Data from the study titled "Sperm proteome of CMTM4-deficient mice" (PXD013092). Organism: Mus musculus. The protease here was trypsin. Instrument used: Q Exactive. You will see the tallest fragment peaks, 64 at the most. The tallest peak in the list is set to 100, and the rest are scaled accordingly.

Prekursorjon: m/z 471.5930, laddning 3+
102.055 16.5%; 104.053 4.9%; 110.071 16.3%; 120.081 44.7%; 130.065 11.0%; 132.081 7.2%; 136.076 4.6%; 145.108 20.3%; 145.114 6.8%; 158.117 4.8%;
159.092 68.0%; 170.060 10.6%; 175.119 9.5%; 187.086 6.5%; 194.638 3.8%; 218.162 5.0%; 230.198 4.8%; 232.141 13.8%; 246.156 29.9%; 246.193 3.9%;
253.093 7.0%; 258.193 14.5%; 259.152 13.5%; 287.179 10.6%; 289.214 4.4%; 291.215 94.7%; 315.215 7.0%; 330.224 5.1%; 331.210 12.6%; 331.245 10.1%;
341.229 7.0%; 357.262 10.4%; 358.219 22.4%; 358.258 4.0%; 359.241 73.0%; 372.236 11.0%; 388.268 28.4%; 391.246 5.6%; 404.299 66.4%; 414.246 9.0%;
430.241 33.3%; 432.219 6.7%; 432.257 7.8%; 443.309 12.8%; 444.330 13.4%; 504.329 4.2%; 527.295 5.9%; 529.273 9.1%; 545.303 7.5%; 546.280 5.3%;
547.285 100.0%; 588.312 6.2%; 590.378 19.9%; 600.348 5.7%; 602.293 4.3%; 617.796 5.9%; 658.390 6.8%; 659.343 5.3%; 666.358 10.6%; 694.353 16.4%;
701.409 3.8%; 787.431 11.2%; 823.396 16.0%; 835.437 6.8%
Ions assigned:
291.215: y1 +K(+144.10)
404.299: y2 +L
590.378: y3 +W
232.141: b1 +(+144.10)-S
331.210: b2 +V
432.257: b3 +T
547.285: b4 +D
694.353: b5 +F
823.396: b6 +E
287.179: y3-NH3++
701.409: y4-H2O
414.246: b3-H2O
529.273: b4-H2O
666.358: a5
102.055: immonium E
120.081: immonium F
159.092: immonium W
145.108: whole tag
Best candidate: (+144.10)-SVTDFEWLK(+144.10) (confidence 0.99)
Modifications: an iTRAQ 4-plex tag on the N-terminus and an iTRAQ 4-plex tag on K9
Chemical formula: C61[13C]6H101N13[15N]2O18
Theoretical neutral mass: 1411.7591 Da
Cleavages seen: 8 of 8
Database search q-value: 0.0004
Source protein: Dynein axonemal heavy chain 8 (Dnah8, Q91XQ0)
Protein positions: 2017-2025
Observed mass: 1411.757 Da